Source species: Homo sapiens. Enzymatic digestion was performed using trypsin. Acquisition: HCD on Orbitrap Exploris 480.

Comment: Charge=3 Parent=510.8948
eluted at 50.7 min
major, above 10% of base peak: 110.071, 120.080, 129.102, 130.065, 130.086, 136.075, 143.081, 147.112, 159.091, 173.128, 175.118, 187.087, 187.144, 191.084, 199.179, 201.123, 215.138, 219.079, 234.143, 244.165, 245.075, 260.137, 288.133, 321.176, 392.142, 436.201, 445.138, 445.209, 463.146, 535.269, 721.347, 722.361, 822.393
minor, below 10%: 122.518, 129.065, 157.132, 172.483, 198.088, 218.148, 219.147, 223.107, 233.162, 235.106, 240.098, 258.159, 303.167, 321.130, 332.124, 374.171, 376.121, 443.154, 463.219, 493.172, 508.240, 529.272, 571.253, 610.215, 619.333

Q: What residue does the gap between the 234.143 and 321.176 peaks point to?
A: Subtraction gives 87.033, which matches the residue mass of serine (S) (87.032).

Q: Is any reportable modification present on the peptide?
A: Modifications to report: none.

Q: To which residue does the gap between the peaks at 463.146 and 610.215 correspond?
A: Peak-to-peak difference 147.069; matches phenylalanine (F), residue mass 147.068.

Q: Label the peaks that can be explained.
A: y1 +K 147.112, y2 +S 234.143, y3 +S 321.176, y4 +D 436.201, y5 +V 535.269, y6 +W 721.347, y7 +T 822.393, b2 +SM 219.079, b4 +ED 463.146, b5 +F 610.215, y1-H2O 129.102, y1-NH3 130.086, y3-H2O 303.167, b4-H2O 445.138, a2 191.084, int. VT-CO 173.128, int. VT 201.123, int. ED 245.075, int. TW-CO 260.137, int. TW 288.133, int. EDF 392.142, int. DFVT 463.219, imm F 120.080, imm W 159.091

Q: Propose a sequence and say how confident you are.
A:
- SMEDFVTWVDSSK [very strong]

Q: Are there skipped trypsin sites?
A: No missed sites.

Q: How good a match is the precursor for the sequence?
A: Calculated m/z: 510.8975; error: -5.4 ppm.

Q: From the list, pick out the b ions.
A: b2, b4 and b5.